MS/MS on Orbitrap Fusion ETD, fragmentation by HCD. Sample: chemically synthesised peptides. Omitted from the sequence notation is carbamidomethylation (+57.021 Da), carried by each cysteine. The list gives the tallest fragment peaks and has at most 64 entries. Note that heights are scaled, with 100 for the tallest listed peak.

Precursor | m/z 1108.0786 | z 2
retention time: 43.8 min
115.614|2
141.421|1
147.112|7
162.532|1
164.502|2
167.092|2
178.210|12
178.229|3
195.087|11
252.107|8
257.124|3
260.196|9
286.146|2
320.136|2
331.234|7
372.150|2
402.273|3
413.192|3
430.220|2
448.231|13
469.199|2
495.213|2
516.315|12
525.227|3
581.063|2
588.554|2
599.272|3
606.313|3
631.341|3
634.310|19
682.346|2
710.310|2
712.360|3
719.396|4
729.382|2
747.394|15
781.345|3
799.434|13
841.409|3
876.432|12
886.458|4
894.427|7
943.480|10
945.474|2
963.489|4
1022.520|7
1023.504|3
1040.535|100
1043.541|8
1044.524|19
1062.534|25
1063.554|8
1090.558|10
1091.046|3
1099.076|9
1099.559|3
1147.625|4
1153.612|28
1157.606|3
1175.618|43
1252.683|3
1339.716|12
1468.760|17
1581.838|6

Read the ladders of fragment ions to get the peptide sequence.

Neutral precursor mass: 2214.143 Da, from m/z 1108.0786 at charge 2+.

Reading from the C-terminal end, the y series starts at water plus a proton (19.018):
y1 147.112: +128.094 = K
y2 260.196: +113.084 = L/I
y3 331.234: +71.038 = A
y4 402.273: +71.039 = A
y5 516.315: +114.042 = N
y6 631.341: +115.026 = D
y8 799.434: +168.093 = a gap consistent with A + P
y9 886.458: +87.024 = S
y10 943.480: +57.022 = G
y11 1040.535: +97.055 = P
y12 1153.612: +113.077 = L/I
y13 1252.683: +99.071 = V
y14 1339.716: +87.033 = S
y15 1468.760: +129.044 = E
y16 1581.838: +113.078 = L/I
The last y ion falls 633.31 short of MH+, which corresponds to a gap (residues unknown)

The b-ion series, read from the N-terminus, with a start of 1.007 (one proton):
b2 195.087: +194.080 = a gap consistent with G + H
b3 252.107: +57.020 = G
b5 448.231: +196.124 = a gap consistent with P + V
b6 634.310: +186.079 = W
b7 747.394: +113.084 = L/I
b8 876.432: +129.038 = E
b10 1062.534: +186.102 = a gap consistent with S + V
b11 1175.618: +113.084 = L/I

Reading, N- to C-terminus: {194.080}G{196.124}WLESVLPGS{168.093}DNAALK (unresolved stretches are given as masses). Leu and Ile weigh the same, so both are written L.

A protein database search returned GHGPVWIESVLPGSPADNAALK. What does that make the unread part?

GH weighs 194.080, for the gap of 194.080.
PV weighs 196.121, for the gap of 196.124.
PA weighs 168.090, for the gap of 168.093.
The peptide's calculated mass is 2214.143 Da.

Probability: 0.99
Marked peaks:
147.112  y1
167.092  a2
195.087  b2
252.107  b3
257.124  internal NAA
260.196  y2
331.234  y3
372.150  internal ADNA
402.273  y4
430.220  b5-H2O
448.231  b5
469.199  internal PADNA
516.315  y5
525.227  internal PGSPAD
606.313  a6
631.341  y6
634.310  b6
712.360  internal PVWIES
719.396  a7
729.382  b7-H2O
747.394  b7
799.434  y8
841.409  b17-H2O²⁺
876.432  b8
886.458  y9
943.480  y10
1022.520  y11-H2O
1023.504  y11-NH3
1040.535  y11
1044.524  b10-H2O
1062.534  b10
1063.554  b10 isotope
1099.076  precursor-H2O²⁺
1099.559  precursor-NH3²⁺
1147.625  a11
1153.612  y12
1157.606  b11-H2O
1175.618  b11
1252.683  y13
1339.716  y14
1468.760  y15
1581.838  y16